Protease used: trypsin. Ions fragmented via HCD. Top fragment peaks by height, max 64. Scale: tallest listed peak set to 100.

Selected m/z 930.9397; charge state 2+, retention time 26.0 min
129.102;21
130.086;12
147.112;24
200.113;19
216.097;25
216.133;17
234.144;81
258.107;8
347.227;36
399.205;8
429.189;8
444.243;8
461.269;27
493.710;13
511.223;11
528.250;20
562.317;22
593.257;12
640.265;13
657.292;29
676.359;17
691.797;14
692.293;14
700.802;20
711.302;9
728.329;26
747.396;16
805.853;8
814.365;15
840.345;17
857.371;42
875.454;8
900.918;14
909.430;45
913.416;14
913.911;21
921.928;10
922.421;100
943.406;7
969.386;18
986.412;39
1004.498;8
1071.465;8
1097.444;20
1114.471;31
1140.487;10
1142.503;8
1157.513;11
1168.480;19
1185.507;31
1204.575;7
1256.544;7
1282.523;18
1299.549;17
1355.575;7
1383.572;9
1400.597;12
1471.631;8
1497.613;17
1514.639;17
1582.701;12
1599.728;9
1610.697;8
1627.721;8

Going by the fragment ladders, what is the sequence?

The precursor has m/z 930.9397 and charge 2+, which gives a neutral mass of 1859.865 Da.

y fragments, read from the C-terminus, starting with one water and one proton (19.018):
y1 147.112: +128.094 = K
y2 234.144: +87.032 = S
y3 347.227: +113.083 = L/I
y4 461.269: +114.042 = N
y5 562.317: +101.048 = T
y6 676.359: +114.042 = N
y7 747.396: +71.037 = A
y8 875.454: +128.058 = Q
y9 1004.498: +129.044 = E
y11 1204.575: +200.077 = possibly A + E (order not shown)
From the end of the y ladder to the whole peptide (MH+): 656.30 = residues not identified by this step

The b series is read from the N-terminus and starts from a proton (1.007):
b 200.113: +199.106 = possibly A + Q (order not shown)
b 399.205: +199.092 = possibly A + Q (order not shown)
b 528.250: +129.045 = E
b 657.292: +129.042 = E
b 728.329: +71.037 = A
b 857.371: +129.042 = E
b 986.412: +129.041 = E
b 1114.471: +128.059 = Q
b 1185.507: +71.036 = A
b 1299.549: +114.042 = N
b 1400.597: +101.048 = T
b 1514.639: +114.042 = N
b 1627.721: +113.082 = L/I
Delta (MH+ - H2O - last b): 215.14 = possibly K + S (order not shown)

Combined: [199.106 Da][199.092 Da]EEAEEQANTNLSK. These steps give only the mass of each gap. Each L may be isoleucine.

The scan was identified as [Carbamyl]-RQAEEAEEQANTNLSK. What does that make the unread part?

199.106: [Carbamyl]-R, 199.107 by calculation
199.092: QA, 199.096 by calculation
Its calculated mass is 1859.861 Da, and the precursor gives 1859.865.

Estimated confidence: confident
Assignments: [(129.102, "y1-H2O"), (130.086, "y1-NH3"), (147.112, "y1"), (200.113, "b1"), (216.097, "internal NT"), (216.133, "y2-H2O"), (234.144, "y2"), (258.107, "internal EQ"), (347.227, "y3"), (399.205, "b3"), (444.243, "y4-NH3"), (461.269, "y4"), (493.710, "b8(2+)"), (511.223, "b4-NH3"), (528.250, "b4"), (562.317, "y5"), (593.257, "b10(2+)"), (640.265, "b5-NH3"), (657.292, "b5"), (676.359, "y6"), (691.797, "b12-H2O(2+)"), (692.293, "b12-NH3(2+)"), (700.802, "b12(2+)"), (711.302, "b6-NH3"), (728.329, "b6"), (747.396, "y7"), (805.853, "b14-NH3(2+)"), (814.365, "b14(2+)"), (840.345, "b7-NH3"), (857.371, "b7"), (875.454, "y8"), (921.928, "precursor-H2O(2+)"), (922.421, "precursor-NH3(2+)"), (969.386, "b8-NH3"), (986.412, "b8"), (1004.498, "y9"), (1097.444, "b9-NH3"), (1114.471, "b9"), (1157.513, "a10"), (1168.480, "b10-NH3"), (1185.507, "b10"), (1204.575, "y11"), (1282.523, "b11-NH3"), (1299.549, "b11"), (1383.572, "b12-NH3"), (1400.597, "b12"), (1497.613, "b13-NH3"), (1514.639, "b13"), (1599.728, "a14"), (1610.697, "b14-NH3"), (1627.721, "b14")]